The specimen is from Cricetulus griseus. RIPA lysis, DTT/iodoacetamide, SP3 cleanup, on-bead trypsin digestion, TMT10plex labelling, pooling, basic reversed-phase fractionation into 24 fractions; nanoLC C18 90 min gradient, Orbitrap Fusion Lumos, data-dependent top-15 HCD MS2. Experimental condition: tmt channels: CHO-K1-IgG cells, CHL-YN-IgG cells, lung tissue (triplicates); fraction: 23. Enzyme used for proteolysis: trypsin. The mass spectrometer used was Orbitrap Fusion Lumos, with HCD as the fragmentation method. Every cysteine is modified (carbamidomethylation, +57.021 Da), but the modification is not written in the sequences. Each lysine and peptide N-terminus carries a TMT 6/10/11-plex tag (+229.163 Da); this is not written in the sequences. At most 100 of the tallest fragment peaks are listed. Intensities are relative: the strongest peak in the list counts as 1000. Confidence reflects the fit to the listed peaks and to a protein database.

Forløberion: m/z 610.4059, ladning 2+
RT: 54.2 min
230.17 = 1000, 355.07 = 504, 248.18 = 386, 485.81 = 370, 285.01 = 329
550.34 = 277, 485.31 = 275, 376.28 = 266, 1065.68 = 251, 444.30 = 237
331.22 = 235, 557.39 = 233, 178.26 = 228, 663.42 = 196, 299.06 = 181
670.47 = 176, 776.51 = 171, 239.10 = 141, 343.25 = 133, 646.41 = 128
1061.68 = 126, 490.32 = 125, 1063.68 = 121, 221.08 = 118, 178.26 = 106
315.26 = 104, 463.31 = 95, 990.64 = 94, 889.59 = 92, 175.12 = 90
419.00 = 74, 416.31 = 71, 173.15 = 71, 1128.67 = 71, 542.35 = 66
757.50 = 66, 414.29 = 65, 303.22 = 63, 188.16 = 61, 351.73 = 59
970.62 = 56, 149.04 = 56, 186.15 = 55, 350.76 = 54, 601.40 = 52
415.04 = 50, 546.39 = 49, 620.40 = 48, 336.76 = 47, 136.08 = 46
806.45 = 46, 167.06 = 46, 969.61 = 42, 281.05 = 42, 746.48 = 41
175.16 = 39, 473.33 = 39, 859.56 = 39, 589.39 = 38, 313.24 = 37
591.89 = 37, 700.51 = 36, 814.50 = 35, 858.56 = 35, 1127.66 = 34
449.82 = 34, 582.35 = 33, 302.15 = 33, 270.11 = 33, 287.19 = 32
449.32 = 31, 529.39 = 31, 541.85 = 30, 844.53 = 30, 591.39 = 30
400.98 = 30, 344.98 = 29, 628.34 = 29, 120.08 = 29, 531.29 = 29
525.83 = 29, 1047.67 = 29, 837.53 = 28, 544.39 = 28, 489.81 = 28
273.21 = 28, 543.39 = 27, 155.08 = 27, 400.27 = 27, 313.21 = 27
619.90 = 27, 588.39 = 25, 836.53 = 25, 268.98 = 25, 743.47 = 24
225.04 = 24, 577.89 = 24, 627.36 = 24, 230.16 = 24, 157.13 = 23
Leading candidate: TLLLSSK - 95%
Molecular formula: C50[13C]8H104N10[15N]2O15 | Precursor mass error: +1.6 ppm
Peak assignments: 230.17 (tag ion) | 550.34 (y3) | 376.28 (y1) | 444.30 (b2) | 331.22 (b1) | 557.39 (b3) | 663.42 (y4) | 670.47 (b4) | 776.51 (y5) | 463.31 (y2) | 889.59 (y6) | 416.31 (a2) | 757.50 (b5) | 303.22 (a1) | 601.40 (precursor-H2O^2) | 529.39 (a3) | 844.53 (b6)
Likely also present: LKPGDLVGVNK (3+), giving 490.32 (y2) | 589.39 (y3) | 646.41 (y4) | 700.51 (b2) | 858.56 (y6) | 969.61 (b5) | 1127.66 (y9)